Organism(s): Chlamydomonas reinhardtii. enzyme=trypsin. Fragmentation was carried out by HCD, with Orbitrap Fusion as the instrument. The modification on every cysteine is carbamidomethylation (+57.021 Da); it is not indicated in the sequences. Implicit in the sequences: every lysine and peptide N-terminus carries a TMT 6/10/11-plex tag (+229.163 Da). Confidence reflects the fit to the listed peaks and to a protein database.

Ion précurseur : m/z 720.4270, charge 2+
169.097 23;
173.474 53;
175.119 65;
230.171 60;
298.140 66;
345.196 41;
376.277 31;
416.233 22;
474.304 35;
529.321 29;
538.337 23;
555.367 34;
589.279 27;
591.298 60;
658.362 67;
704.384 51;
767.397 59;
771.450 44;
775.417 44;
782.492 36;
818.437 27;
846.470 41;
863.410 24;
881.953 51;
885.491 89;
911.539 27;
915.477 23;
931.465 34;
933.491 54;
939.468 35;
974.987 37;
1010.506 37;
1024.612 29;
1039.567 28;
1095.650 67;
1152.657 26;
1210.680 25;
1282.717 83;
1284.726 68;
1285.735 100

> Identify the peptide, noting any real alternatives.
DALELNPGLLR (prob. 99%)

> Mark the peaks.
175.119  y1
555.367  y5
782.492  y7
911.539  y8
1024.612  y9
1095.650  y10
345.196  b1
416.233  b2
529.321  b3
658.362  b4
771.450  b5
885.491  b6
1039.567  b8
1152.657  b9
538.337  y5-17
230.171  intact tag

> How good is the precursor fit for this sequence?
That is an error of +3.3 ppm, since the calculated m/z is 720.4246.

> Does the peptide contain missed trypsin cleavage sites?
It has none.